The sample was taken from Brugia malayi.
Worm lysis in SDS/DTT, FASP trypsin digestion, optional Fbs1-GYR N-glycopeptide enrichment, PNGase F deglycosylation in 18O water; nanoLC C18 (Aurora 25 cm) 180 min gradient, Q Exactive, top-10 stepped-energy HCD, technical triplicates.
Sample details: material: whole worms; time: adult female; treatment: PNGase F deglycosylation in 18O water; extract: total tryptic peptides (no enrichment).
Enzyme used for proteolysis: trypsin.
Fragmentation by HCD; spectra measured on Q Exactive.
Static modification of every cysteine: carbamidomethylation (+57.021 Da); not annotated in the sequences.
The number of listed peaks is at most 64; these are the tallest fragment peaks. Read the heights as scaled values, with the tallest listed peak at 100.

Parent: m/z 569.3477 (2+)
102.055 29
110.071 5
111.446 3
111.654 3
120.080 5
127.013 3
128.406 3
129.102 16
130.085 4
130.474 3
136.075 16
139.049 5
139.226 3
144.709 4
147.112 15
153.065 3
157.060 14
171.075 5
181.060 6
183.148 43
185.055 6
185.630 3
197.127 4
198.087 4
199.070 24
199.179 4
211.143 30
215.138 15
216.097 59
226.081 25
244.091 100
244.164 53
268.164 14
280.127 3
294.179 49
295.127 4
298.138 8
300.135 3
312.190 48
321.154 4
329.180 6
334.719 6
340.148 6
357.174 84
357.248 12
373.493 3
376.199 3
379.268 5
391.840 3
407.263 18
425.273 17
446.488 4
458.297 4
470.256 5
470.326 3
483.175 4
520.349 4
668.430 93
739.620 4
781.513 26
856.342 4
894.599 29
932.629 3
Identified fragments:
y1 +K	147.11
y2 +P	244.16
y3 +L	357.25
y4 +T	458.30
y6 +PI	668.43
y6^2	334.72
y7 +I	781.51
y8 +L	894.60
b2 +NE	244.09
b3 +L	357.17
b4 +I	470.26
y1-18	129.10
y1-17	130.09
b2-18	226.08
b3-17	340.15
a2	216.10
a3	329.18
int(IP-28)	183.15
int(IT-18)	197.13
int(IP)	211.14
int(IT)	215.14
int(PIT-18)	294.18
int(PIT)	312.19
int(IPIT)	425.27
Imm-E	102.06
Best hit: NELIPITLPK [99%]
Modified residues: none
Chemical formula: C53H92N12O15
Precursor error: +0.3 ppm
Intensity explained: 78%
Backbone bonds with an ion: 7 of 9
Source protein: Papilin (Bma-mig-6, A0A4E9FM26)
Stretches of unproven order: N1-E2, P5-I6